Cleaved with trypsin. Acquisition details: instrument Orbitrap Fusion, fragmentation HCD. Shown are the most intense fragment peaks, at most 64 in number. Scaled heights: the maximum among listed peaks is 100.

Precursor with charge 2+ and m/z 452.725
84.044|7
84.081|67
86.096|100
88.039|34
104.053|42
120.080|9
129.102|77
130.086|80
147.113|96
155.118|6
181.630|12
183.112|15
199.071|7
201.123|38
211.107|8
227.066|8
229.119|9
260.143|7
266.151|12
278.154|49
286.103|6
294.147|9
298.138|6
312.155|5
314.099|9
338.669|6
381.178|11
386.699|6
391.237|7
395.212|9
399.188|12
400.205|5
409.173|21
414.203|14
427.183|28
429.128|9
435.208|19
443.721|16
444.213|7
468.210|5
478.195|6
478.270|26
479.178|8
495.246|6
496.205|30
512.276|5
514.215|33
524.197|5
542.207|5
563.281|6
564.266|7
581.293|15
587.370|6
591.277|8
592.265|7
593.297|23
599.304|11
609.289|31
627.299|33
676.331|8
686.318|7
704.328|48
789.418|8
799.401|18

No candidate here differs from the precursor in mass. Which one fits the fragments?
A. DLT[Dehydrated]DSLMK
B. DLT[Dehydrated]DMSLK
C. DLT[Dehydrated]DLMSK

Option A.

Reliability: 0.85
Fragment assignments:
84.081 imm. K-NH3
86.096 imm. L/I
88.039 a1+
104.053 imm. M
129.102 y1-H2O+
130.086 y1-NH3+
147.113 y1+
199.071 internal T[Dehydrated]D
201.123 a2+
211.107 b2-H2O+
229.119 b2+
260.143 y2-H2O+
278.154 y2+
286.103 internal T[Dehydrated]DS
294.147 b3-H2O+
312.155 b3+
338.669 y6++
386.699 y7-NH3++
391.237 y3+
395.212 y7++
399.188 a4+
409.173 b4-H2O+
427.183 b4+
443.721 p-H2O++
444.213 p-NH3++
478.270 y4+
496.205 b5-H2O+
514.215 b5+
593.297 y5+
599.304 a6+
609.289 b6-H2O+
627.299 b6+
676.331 y6+
789.418 y7+